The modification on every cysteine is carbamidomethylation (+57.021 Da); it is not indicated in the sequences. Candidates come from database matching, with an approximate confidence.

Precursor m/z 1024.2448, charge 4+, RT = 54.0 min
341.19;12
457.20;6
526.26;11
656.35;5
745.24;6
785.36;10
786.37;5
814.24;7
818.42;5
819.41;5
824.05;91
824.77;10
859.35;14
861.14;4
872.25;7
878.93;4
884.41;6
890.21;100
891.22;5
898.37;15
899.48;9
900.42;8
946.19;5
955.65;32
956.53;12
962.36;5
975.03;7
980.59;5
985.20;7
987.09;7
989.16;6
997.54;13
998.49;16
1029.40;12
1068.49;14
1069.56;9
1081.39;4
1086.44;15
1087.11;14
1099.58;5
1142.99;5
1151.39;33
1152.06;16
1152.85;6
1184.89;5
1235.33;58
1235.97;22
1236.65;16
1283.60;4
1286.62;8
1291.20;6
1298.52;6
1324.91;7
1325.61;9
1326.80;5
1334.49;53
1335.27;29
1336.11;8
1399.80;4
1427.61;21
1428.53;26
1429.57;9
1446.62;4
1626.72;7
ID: RTPTAEELVADDEPTPAEDFPNDAVVSQTALGENPNKR
Chance of being right: 0.90
Competing matches: nothing close
Theoretical neutral mass: 4092.9512 Da | Explained intensity: 60% | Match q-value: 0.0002 | From protein: Centromere protein J C-terminal domain-containing protein (TCDM_04110, V5B213) | Location: 618-655 | Species: Trypanosoma cruzi | Neutral mass: 4092.950 Da
Peaks accounted for:
ion	m/z
y_7	814.24
y_9	998.49
y_10	1099.58
y_18++	955.65
y_19++	1029.40
y_20++	1086.44
y_21++	1151.39
y_23++	1235.33
y_23+++	824.05
y_25++	1334.49
y_25+++	890.21
b_6	656.35
b_7	785.36
b_8	898.37
b_9	997.54
b_10	1068.49
b_12	1298.52
b_13	1427.61
y_25-NH3++ or y_25-H2O++	1325.61
b_7 13C	786.37
b_8 13C	899.48
b_10 13C	1069.56

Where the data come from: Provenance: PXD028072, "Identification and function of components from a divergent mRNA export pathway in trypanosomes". In terms of species, the sample is from Trypanosoma cruzi Dm28c. Sample conditions: strain: Dm28c; genotype: wild type. The peptides result from digestion with trypsin. The instrument was LTQ Orbitrap XL ETD. Fragment m/z values are accurate only to about 0.5.